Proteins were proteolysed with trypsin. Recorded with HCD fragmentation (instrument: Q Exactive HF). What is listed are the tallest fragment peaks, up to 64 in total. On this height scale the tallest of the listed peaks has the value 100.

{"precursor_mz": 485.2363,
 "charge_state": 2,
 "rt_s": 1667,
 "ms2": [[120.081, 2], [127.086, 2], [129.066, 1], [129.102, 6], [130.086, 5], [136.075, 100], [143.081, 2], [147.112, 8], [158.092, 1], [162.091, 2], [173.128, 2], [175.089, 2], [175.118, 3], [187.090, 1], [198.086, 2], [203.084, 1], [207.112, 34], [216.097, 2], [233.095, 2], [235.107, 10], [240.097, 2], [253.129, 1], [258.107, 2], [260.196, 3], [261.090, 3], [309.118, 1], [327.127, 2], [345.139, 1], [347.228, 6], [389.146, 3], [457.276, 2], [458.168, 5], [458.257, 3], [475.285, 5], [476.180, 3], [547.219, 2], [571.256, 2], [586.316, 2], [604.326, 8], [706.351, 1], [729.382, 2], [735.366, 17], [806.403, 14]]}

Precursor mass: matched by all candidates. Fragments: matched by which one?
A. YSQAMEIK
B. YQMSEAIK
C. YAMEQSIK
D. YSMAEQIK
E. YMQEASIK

Selected: C, YAMEQSIK.

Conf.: 99%
Ion assignments:
y(1)+ 147.11
y(2)+ 260.20
y(3)+ 347.23
y(4)+ 475.29
y(5)+ 604.33
y(6)+ 735.37
y(7)+ 806.40
b(2)+ 235.11
y(1)-H2O+ 129.10
y(1)-NH3+ 130.09
y(4)-H2O+ 457.28
y(4)-NH3+ 458.26
y(5)-H2O+ 586.32
a(2)+ 207.11
int. AM-CO 175.09
int. QS-H2O 198.09
int. AM 203.08
int. QS 216.10
int. ME-CO 233.10
int. EQ-H2O 240.10
int. EQ 258.11
int. ME 261.09
int. EQS-H2O 327.13
int. EQS 345.14
int. MEQ 389.15
int. MEQS 476.18
imm Y 136.08